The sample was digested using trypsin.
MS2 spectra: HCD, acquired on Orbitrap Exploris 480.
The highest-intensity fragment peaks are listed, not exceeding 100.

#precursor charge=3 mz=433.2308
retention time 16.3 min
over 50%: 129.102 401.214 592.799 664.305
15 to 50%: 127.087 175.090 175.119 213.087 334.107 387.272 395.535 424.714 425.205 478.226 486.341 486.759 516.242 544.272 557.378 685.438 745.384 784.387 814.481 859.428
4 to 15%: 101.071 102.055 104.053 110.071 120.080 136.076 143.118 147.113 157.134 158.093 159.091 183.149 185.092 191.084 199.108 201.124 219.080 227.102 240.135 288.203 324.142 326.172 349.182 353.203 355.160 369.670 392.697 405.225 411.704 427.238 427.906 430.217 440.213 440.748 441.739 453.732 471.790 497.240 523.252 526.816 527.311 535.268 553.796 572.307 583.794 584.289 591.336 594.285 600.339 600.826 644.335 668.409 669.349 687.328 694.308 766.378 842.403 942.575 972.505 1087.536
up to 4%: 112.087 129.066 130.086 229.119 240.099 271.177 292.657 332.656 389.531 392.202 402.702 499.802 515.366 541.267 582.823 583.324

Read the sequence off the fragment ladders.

Precursor: m/z 433.2308; charge: 3+; neutral mass: 1296.671 Da.

y series, read from the C-terminus, beginning at water plus a proton (19.018):
y1 175.119: +156.101 = R
y3 401.214: +226.095 = a gap that may be E + P (this step gives no order)
y4 516.242: +115.028 = D
y5 644.335: +128.093 = K
y6 745.384: +101.049 = T
y7 859.428: +114.044 = N
y8 972.505: +113.077 = L/I
y9 1087.536: +115.031 = D
Delta (MH+ - last y): 210.14 = a gap that may be L/I + P (this step gives no order)

Sequence with mass gaps: <gap 210.14>DLNTKD<gap 226.095>R. L is written for L/I.

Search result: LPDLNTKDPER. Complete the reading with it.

210.14: LP, 210.137 by calculation
226.095: PE, 226.095 by calculation
Total: 1296.667 Da calculated, 1296.671 Da from the precursor.

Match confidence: 0.99
Interpreted peaks:
immonium E: 102.055
immonium R-NH3: 112.087
y1-NH3: 158.093
y1: 175.119
a2: 183.149
b3: 326.172
y10^3: 395.535
y3: 401.214
y7^2: 430.217
int. PDLN: 440.213
y8^2: 486.759
y4: 516.242
y9-H2O^2: 535.268
y9^2: 544.272
y10-H2O^2: 583.794
y10-NH3^2: 584.289
y10^2: 592.799
y5: 644.335
y6: 745.384
y7-NH3: 842.403
y7: 859.428
y8: 972.505
y9: 1087.536